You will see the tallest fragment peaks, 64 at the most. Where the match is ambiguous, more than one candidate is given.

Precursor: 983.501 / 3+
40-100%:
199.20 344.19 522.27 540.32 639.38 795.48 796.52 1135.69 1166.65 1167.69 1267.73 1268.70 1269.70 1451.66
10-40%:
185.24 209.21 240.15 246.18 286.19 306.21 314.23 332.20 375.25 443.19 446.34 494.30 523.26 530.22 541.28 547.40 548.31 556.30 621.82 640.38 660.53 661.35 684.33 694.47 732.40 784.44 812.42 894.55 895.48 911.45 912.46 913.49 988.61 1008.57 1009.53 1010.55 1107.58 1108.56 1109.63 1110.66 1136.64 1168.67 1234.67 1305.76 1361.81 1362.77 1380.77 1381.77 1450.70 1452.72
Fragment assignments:
ion	m/z
y2 +VK	246.18
y4 +SI	446.34
y5 +T	547.40
y6 +F	694.47
y7 +T	795.48
y8 +V	894.55
y9 +N[Deamidated]	1009.53
y10 +T	1110.66
y11 +G	1167.69
y12 +T	1268.70
y13 +L	1381.77
y17 2+	912.46
y25 2+	1361.81
b14 2+	784.44
b3-H2O	306.21
b10-H2O	1107.58
a2	199.20
y14-NH3 2+ or y14-H2O 2+	732.40
y7 13C	796.52
y11 13C	1168.67
First choice: EPPSFVQKPDPMDVLTGTN[Deamidated]VTFTSIVK [fairly confident]
Mods: deamidation on N19
Molecular formula: C133H210N30O43S
Calculated monoisotopic mass: 2947.4889 Da
Protein's organism: Homo sapiens
Precursor neutral mass: 2947.481 Da
Residues the ladder does not order: E1-P2, P3-D10, P11-V14, S24-I25, V26-K27

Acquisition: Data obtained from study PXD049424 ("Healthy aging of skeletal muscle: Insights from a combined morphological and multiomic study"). The sample analysed here came from Homo sapiens. The sample: material: skeletal muscle biopsy; clinical group: healthy (no neuromuscular disorder); extract: whole tissue protein lysate, tryptic digest. Proteins were digested with trypsin. Mass spectrometer: Orbitrap Fusion Lumos. Fragmentation method: HCD. MS2 resolution: low (0.5 m/z tolerance).